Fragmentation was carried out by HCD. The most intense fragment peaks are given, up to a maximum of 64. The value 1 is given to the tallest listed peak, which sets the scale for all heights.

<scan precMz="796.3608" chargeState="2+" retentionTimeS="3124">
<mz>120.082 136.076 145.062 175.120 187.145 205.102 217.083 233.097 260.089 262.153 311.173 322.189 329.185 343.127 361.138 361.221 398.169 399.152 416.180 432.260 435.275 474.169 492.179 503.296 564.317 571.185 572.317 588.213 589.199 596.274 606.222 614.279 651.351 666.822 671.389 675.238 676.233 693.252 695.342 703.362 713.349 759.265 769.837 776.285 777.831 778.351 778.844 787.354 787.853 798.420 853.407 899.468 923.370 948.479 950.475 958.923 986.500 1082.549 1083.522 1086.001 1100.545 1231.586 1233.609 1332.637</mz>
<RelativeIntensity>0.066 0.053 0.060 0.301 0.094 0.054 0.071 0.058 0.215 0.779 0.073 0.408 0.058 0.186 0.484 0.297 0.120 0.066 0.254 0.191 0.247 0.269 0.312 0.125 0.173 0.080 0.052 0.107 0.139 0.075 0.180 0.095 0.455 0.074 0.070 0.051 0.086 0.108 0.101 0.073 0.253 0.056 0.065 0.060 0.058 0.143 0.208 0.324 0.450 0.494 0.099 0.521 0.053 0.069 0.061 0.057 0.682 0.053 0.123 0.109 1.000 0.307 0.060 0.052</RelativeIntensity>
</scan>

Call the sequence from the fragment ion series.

Neutral precursor mass: 1590.707 Da, from m/z 796.3608 at charge 2+.

y ladder, starting at 19.018 for water plus a proton, read from the C-terminus:
y1 175.120: +156.102 = R
y2 322.189: +147.069 = F
y3 435.275: +113.086 = L/I
y4 564.317: +129.042 = E
y5 651.351: +87.034 = S
y6 798.420: +147.069 = F
y7 899.468: +101.048 = T
y8 986.500: +87.032 = S
y9 1100.545: +114.045 = N
y10 1231.586: +131.041 = M
y11 1332.637: +101.051 = T
Taking the last y ion from MH+ leaves 259.08 = a gap (residues unknown)

b ions read from the N-terminal end; the starting point is a proton (1.007):
b2 145.062: +144.055 = possibly G + S
b3 260.089: +115.027 = D
b4 361.138: +101.049 = T
b5 492.179: +131.041 = M
b6 606.222: +114.043 = N
b7 693.252: +87.030 = S

From these steps alone: [144.055]DTMNSTFSELFR. I and L are not distinguished.

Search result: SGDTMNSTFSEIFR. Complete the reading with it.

144.055 = SG (calculated 144.053)
Whole peptide: calculated 1590.698 Da, measured 1590.707.

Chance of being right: 99%
Assignments: {"175.120": "y1+", "322.189": "y2+", "435.275": "y3+", "564.317": "y4+", "651.351": "y5+", "798.420": "y6+", "899.468": "y7+", "986.500": "y8+", "1100.545": "y9+", "1231.586": "y10+", "1332.637": "y11+", "666.822": "y11++", "145.062": "b2+", "260.089": "b3+", "361.138": "b4+", "492.179": "b5+", "606.222": "b6+", "693.252": "b7+", "1083.522": "y9-NH3+", "343.127": "b4-H2O+", "474.169": "b5-H2O+", "588.213": "b6-H2O+", "589.199": "b6-NH3+", "675.238": "b7-H2O+", "676.233": "b7-NH3+", "923.370": "b9-H2O+", "787.354": "prec-H2O++", "787.853": "prec-NH3++", "205.102": "int. TM-CO", "217.083": "int. DT", "233.097": "int. TM", "120.082": "immonium F"}